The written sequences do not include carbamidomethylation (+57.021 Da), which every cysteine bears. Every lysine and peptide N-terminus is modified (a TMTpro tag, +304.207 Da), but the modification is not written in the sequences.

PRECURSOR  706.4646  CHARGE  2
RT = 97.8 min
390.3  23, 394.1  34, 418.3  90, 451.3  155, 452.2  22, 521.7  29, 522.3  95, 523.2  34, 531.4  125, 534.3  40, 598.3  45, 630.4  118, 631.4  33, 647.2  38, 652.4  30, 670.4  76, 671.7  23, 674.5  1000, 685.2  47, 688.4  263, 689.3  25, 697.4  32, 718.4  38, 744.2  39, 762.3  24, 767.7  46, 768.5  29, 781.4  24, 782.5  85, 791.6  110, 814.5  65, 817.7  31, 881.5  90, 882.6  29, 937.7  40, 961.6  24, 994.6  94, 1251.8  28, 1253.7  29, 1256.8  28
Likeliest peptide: LIVALM[Oxidation]K [moderate, 75%]; IIVAIM[Oxidation]K [very low, 10%]; ILVALM[Oxidation]K [very low, 10%]
Neutral mass: 1410.915 Da
Peak assignments for the first candidate: 390.3 is a1, 418.3 is b1, 451.3 is y1, 452.2 is y1 isotope, 531.4 is b2, 598.3 is y2, 630.4 is b3, 631.4 is b3 isotope, 697.4 is parent-H2O++, 782.5 is y4, 814.5 is b5, 881.5 is y5, 882.6 is y5 isotope, 961.6 is b6, 994.6 is y6

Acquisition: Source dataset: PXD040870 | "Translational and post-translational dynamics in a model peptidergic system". organism=Rattus norvegicus. Conditions of this sample: strain: Sprague Dawley; material: supraoptic nucleus (neuronal cell bodies); group: treatments mixed within TMT plex: control and 48 h water deprivation; fraction: 13. The proteins underwent trypsin digestion. Run on Orbitrap Fusion Lumos, fragmented with CID. Expect fragment mass errors of up to 0.5 m/z.